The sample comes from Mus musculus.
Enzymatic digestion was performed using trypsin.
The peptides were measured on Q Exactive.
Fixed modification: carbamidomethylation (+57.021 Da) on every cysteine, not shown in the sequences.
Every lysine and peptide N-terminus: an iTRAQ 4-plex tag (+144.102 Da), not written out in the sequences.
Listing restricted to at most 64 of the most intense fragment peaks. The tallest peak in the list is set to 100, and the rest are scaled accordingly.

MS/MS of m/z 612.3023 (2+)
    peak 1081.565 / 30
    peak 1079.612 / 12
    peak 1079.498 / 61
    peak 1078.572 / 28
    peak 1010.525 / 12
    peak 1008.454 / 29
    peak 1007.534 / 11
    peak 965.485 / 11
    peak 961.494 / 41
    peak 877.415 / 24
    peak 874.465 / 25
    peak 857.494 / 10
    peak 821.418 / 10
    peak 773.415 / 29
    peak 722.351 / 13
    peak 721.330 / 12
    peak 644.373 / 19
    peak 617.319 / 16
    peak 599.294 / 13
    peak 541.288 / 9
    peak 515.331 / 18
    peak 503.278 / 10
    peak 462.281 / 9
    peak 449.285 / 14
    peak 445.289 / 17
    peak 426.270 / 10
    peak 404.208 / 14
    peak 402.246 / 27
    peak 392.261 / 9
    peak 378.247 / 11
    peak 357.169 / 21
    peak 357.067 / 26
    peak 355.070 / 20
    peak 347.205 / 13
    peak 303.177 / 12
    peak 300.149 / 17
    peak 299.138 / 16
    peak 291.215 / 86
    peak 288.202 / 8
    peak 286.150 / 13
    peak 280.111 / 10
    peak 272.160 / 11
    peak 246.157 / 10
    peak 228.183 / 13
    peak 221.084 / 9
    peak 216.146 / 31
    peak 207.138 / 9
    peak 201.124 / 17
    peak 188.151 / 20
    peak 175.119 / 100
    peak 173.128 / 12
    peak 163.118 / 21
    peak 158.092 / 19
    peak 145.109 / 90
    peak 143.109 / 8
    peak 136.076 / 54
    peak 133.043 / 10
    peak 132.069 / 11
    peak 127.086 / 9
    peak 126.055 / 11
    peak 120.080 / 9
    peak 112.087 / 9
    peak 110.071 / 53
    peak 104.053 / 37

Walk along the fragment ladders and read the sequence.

From precursor m/z 612.3023 and charge 2+, the neutral mass comes to 1222.590 Da.

Stepping through the y ions from the C-terminus, beginning from water plus a proton (19.018):
y1 175.119: +156.101 = R
y2 246.157: +71.038 = A
y3 347.205: +101.048 = T
y 721.330: +374.125 = a gap, left open
y 1008.454: +287.124 = possibly M + R, or T + W
Intact peptide (MH+) less the final y ion: 215.14 = A with the terminal +144.10

b series | from N-terminus | start H+ (1.007):
b1 216.146: +215.139 = A with the terminal +144.10
b3 404.208: +188.062 = possibly G + M, or S + T
b4 503.278: +99.070 = V
b5 617.319: +114.041 = N
b7 877.415: +260.096 = possibly E + M
Last b ion to MH+ minus water: 328.17 = a gap, left open

What the steps support is A{188.062}VN{260.096}TAR; they leave the rest open.

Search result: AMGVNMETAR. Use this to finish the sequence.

The gap of 188.062 is MG, calculated 188.062.
The gap of 260.096 is ME, calculated 260.083.
Whole peptide: calculated 1222.592 Da, measured 1222.590.

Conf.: high, 99%
Fragment ions: 175.119 -> y1; 246.157 -> y2; 347.205 -> y3; 721.330 -> y6; 1008.454 -> y9; 216.146 -> b1; 404.208 -> b3; 503.278 -> b4; 617.319 -> b5; 877.415 -> b7; 158.092 -> y1-NH3; 188.151 -> a1; 104.053 -> imm. M; 112.087 -> imm. R-NH3; 145.109 -> whole tag